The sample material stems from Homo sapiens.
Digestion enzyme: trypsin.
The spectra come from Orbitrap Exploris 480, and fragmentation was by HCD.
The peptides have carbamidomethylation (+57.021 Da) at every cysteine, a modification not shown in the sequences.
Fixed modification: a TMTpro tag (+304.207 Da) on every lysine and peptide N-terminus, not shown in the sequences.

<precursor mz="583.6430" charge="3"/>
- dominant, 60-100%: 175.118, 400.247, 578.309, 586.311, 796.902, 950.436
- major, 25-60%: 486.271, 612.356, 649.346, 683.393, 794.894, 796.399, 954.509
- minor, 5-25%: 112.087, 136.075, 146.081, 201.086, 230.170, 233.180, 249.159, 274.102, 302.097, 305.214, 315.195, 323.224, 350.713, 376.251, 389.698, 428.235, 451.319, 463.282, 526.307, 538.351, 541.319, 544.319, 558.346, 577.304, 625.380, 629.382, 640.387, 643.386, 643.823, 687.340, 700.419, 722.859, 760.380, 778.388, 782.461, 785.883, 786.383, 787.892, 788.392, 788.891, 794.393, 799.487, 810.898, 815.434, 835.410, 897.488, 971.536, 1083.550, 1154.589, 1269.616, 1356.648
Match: ASDAEGDVAALNRR - 0.99
Monoisotopic mass: 1747.9138 Da
Intensity explained: 70%
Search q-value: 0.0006
From protein: Isoform 2 of Tropomyosin alpha-4 chain (TPM4, P67936-2)
Measured neutral mass: 1747.907 Da
Order taken from the database: L11-R13
Peak annotations: Imm-R-17 112.087, y1 175.118, int. AE 201.086, int. SDA 274.102, int. EGD 302.097, cleaved tag 305.214, y5(2+) 315.195, y6(2+) 350.713, b1 376.251, y7(2+) 400.247, y3-17 428.235, b2 463.282, y9(2+) 486.271, y4-17 541.319, y4 558.346, y11-18(2+) 577.304, b3 578.309, y11(2+) 586.311, y5-17 612.356, y5 629.382, y12(2+) 643.823, b4 649.346, y6-17 683.393, y13(2+) 687.340, y6 700.419, b5-18 760.380, b5 778.388, y7-17 782.461, y7 799.487, b6 835.410, y8-17 897.488, b7 950.436, y9-17 954.509, y9 971.536, y10-17 1083.550, y11-17 1154.589, y12-17 1269.616, y13-17 1356.648